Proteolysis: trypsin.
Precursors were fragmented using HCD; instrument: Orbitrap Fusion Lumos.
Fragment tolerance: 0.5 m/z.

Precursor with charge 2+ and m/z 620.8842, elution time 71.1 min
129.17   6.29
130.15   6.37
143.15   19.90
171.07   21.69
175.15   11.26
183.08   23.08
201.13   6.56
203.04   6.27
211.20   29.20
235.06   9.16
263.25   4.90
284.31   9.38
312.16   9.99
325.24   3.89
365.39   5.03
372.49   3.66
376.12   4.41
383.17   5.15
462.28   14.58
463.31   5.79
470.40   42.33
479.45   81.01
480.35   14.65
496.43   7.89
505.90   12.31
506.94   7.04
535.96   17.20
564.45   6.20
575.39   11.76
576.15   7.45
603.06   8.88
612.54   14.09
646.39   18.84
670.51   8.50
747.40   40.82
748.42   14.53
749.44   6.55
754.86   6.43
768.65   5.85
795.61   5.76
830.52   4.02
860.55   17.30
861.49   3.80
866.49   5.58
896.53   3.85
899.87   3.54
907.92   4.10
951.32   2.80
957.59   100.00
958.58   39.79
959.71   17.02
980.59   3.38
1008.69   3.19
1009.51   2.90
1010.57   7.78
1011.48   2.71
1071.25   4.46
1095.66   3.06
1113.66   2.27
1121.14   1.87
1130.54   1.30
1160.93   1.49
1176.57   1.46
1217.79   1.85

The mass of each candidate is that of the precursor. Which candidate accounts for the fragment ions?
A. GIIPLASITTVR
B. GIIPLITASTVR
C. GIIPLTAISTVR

C; GIIPLTAISTVR. Matching the b and y ions to the spectrum gives 9 for A, 10 for B and 12 for C.

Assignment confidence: high
Fragment matches: 175.15 y1, 462.28 y4, 575.39 y5, 646.39 y6, 747.40 y7, 860.55 y8, 957.59 y9, 479.45 y9²⁺, 535.96 y10²⁺, 171.07 b2, 284.31 b3, 866.49 b9, 470.40 y9-H2O²⁺, 143.15 a2, 463.31 y4 13C, 748.42 y7 13C, 861.49 y8 13C, 958.58 y9 13C